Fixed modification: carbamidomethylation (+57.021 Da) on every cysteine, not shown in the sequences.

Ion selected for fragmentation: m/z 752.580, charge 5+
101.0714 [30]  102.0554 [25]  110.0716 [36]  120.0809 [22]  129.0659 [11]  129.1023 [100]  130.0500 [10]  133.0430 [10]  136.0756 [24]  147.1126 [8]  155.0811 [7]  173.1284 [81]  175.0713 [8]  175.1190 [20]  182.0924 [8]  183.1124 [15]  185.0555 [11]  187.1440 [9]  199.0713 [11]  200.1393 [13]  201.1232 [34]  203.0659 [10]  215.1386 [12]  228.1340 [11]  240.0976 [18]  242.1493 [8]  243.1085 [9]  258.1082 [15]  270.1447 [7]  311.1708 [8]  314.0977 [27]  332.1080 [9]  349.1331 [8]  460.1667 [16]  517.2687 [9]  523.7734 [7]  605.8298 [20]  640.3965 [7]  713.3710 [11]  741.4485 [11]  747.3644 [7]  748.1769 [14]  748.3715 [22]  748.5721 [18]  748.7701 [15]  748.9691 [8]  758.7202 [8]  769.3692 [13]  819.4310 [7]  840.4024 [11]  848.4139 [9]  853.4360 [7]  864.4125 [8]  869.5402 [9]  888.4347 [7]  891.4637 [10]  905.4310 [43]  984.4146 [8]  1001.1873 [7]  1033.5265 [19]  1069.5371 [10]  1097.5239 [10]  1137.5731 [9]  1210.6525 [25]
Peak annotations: 147.1126 y(1) +K, 640.3965 y(5), 869.5402 y(7) +KT, 1210.6525 y(10) +PED, 605.8298 y(10)^2, 819.4310 y(14)^2, 1033.5265 y(18)^2, 1137.5731 y(20)^2 +HA, 758.7202 y(20)^3, 891.4637 y(24)^3, 203.0659 b(2) +DS, 332.1080 b(3) +E, 460.1667 b(4) +Q, 129.1023 y(1)-H2O, 185.0555 b(2)-H2O, 314.0977 b(3)-H2O, 175.0713 a(2), 748.9691 precursor-H2O^5, 101.0714 immonium Q, 102.0554 immonium E, 110.0716 immonium H, 136.0756 immonium Y
Interpretation: DSEQVTVSLQN(deam)LGIHAGAYHANLEPEDKTTVHRK
Estimated confidence: 60%
Lower-ranked matches: DSEQVTVSLQ(deam)NLGIHAGAYHANLEPEDKTTVHRK, probability 25%
Too few site-determining ions to place the modification firmly.
Protein: ATP-dependent DNA helicase Q1 (RECQL, P46063)
Location: 326-359
Measured neutral mass: 3757.864 Da

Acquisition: Sample species: Homo sapiens. The sample: material: peripheral blood mononuclear cells; treatment: inflammatory stimulation; extract: nuclear proteins; method: Q Exactive LC-MS/MS. Enzyme: trypsin. Dissociation method: HCD.